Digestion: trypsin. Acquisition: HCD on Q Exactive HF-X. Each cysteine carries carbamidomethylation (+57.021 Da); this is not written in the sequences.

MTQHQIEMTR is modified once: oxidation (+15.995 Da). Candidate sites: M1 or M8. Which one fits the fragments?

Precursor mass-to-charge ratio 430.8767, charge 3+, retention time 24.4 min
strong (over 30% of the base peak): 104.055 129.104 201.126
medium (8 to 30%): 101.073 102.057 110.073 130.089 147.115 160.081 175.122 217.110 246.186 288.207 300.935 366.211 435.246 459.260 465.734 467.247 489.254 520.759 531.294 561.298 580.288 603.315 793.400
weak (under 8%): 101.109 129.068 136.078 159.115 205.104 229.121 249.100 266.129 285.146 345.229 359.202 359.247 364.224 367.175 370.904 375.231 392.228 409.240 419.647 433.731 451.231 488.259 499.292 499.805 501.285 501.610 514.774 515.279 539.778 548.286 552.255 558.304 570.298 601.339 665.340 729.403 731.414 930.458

The modification is located at M8, i.e. MTQHQIEM[+15.9949]TR. Evidence: y7++ at 465.734, y9++ at 580.288 and y6 at 793.400. Fits M8. Does not fit M1.

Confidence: 99%
Peak labels: 101.07 (immonium Q), 102.06 (immonium E), 104.06 (immonium M), 110.07 (immonium H), 175.12 (y1), 205.10 (a2), 433.73 (y7-CH4SO++), 465.73 (y7++), 520.76 (y8-H2O++), 548.29 (y9-CH4SO++), 552.26 (y4), 580.29 (y9++), 601.34 (y5-CH4SO), 665.34 (y5), 729.40 (y6-CH4SO), 793.40 (y6), 930.46 (y7)